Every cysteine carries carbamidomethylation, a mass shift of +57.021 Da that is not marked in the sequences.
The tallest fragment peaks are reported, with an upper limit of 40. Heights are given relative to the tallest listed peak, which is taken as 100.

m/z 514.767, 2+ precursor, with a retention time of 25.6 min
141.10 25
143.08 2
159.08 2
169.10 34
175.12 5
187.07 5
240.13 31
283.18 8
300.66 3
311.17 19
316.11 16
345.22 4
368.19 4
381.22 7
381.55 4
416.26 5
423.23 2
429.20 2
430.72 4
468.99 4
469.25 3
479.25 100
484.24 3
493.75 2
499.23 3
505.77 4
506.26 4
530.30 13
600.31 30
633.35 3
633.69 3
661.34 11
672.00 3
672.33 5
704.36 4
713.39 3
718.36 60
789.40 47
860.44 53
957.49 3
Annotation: 175.12 y1 +R | 345.22 y3 +AV | 416.26 y4 +A | 530.30 y5 +N | 661.34 y6 +M | 718.36 y7 +G | 789.40 y8 +A | 860.44 y9 +A | 430.72 y9++ | 957.49 y10 +P | 479.25 y10++ | 169.10 b2 +AP | 240.13 b3 +A | 311.17 b4 +A | 368.19 b5 +G | 499.23 b6 +M | 141.10 a2 | 283.18 a4 | 506.26 precursor-NH3++ | 143.08 int. AA
Putative peptide: APAAGMNAAVR
Certainty: 0.99
Not ruled out: -
Chemical formula: C42H73N15O13S; Bond coverage: 9 of 10

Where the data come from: The sample derives from Homo sapiens. The data were collected using HCD fragmentation.